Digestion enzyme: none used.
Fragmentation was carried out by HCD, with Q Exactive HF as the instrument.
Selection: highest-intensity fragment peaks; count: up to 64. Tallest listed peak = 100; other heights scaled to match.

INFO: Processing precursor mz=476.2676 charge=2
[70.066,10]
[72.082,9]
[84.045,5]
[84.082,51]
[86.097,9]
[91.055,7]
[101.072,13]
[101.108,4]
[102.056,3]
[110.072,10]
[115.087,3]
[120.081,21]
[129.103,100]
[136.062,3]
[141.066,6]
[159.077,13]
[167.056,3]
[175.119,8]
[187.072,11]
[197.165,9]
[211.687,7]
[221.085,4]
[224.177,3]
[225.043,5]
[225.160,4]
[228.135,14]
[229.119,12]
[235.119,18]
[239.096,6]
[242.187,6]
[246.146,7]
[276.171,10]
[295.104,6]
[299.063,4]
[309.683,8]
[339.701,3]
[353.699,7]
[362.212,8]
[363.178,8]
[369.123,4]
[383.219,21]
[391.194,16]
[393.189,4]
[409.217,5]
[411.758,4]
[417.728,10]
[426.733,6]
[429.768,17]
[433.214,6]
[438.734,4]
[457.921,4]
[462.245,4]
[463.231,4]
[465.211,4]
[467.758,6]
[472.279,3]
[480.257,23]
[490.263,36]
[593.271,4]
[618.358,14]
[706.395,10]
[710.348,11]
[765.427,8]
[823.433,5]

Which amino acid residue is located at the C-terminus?
That is valine (V).

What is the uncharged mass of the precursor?
Mass (neutral) 950.521 Da, computed as (m/z − 1.00728) × 2.

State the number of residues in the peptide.
Its length is 8 residues.

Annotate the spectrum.
246.146	y2 +QV
480.257	y4 +PH
710.348	y6 +TE
823.433	y7 +L
242.187	b2 +KL
472.279	b4 +TE
706.395	b6 +PH
353.699	b6 2+
417.728	b7 2+ +Q
228.135	y2-H2O
229.119	y2-NH3
462.245	y4-H2O
463.231	y4-NH3
224.177	b2-H2O
225.160	b2-NH3
409.217	b7-NH3 2+
101.108	a1
467.758	p-NH3 2+
363.178	internal PHQ
465.211	internal TEPH
70.066	immonium P
72.082	immonium V
84.045	immonium E-H2O
84.082	immonium K-NH3
86.097	immonium L/I
101.072	immonium Q
102.056	immonium E
110.072	immonium H

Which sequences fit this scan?
KLTEPHQV - 99%

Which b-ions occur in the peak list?
b2, b4, b6 and b7.